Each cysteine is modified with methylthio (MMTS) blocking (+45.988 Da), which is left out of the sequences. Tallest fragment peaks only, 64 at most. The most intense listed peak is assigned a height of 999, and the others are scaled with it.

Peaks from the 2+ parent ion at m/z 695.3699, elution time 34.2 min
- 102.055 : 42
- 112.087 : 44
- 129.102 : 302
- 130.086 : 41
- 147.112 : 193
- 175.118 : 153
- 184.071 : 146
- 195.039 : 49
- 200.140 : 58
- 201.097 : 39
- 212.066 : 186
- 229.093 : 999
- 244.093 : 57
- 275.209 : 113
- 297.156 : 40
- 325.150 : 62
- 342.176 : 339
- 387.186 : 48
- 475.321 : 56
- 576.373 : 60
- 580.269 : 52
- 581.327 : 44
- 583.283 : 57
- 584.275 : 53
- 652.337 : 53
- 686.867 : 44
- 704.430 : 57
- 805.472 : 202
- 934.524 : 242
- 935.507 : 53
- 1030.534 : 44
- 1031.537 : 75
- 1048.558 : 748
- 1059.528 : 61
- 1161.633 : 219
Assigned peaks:
102.055 immonium E
129.102 y1-H2O
130.086 y1-NH3
147.112 y1
201.097 a2
212.066 b2-NH3
229.093 b2
244.093 internal NE
275.209 y2
325.150 b3-NH3
342.176 b3
475.321 y4
576.373 y5
581.327 y10²⁺
686.867 p-NH3²⁺
704.430 y6
805.472 y7
934.524 y8
1030.534 y9-H2O
1031.537 y9-NH3
1048.558 y9
1161.633 y10
Rank 1: NNINETQTSIKK
Confidence: firm, 99%
Modifications: none
Precursor mass error: -0.5 ppm
Explained intensity: 83%
Taxon: Saccharomyces cerevisiae
Observed mass: 1388.725 Da
Order not fixed by the main ion series: S9-I10

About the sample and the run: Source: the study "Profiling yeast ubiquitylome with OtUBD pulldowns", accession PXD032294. The sample was prepared from Saccharomyces cerevisiae. The sample: material: whole cell lysate, affinity pulldown eluate; medium: YPD; time: mid-exponential phase. Protease used: trypsin. The spectra were recorded on Q Exactive.